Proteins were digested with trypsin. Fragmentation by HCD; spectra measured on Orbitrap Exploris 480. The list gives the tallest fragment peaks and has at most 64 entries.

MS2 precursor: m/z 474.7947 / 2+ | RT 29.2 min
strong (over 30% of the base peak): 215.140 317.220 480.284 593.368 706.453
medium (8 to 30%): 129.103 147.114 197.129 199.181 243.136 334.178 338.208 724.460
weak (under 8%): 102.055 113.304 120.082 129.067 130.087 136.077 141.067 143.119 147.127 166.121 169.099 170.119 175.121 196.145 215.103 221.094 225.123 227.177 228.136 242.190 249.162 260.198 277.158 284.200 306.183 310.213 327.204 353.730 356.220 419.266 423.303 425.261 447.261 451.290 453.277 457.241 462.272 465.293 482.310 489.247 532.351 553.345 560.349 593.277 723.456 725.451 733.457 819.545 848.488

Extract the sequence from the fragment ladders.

Precursor record: m/z 474.7947 | charge 2+ | neutral mass 947.575 Da.

y ladder, starting at 19.018 for water plus a proton, read from the C-terminus:
y1 147.114: +128.096 = K
y2 260.198: +113.084 = L/I
y3 317.220: +57.022 = G
y4 480.284: +163.064 = Y
y5 593.368: +113.084 = L/I
y6 706.453: +113.085 = L/I
y7 819.545: +113.092 = L/I
From the end of the y ladder to the whole peptide (MH+): 129.04 = E

For the b series, read from the N-terminus and start from a proton (1.007):
b2 243.136: +242.129 = maybe E + L/I, or K + N; order not shown
b3 356.220: +113.084 = L/I

The spectrum matches ELLIYGLK, whose calculated mass is 947.569 Da. The steps do not tell L from I, so the letters chosen there are not shown by the ladders.

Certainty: 99%
Fragment matches:
ion	m/z
y(4)	480.284
y(5)	593.368
y(6)	706.453
a(2)	215.140
y(3)	317.220
y(1)	147.114
internal LL-CO	199.181
b(2)	243.136
internal IYG	334.178
y(1)-H2O	129.103
b(3)-H2O	338.208
y(2)	260.198
internal LL	227.177
b(2)-H2O	225.123
internal LIYG	447.261
y(1)-NH3	130.087
a(1)	102.055
Imm-Y	136.077
internal YG	221.094
y(7)	819.545
internal IY-CO	249.162
b(3)	356.220
b(4)-H2O	451.290
y(6)²⁺	353.730
internal IY	277.158
y(4)-H2O	462.272
y(2)-H2O	242.190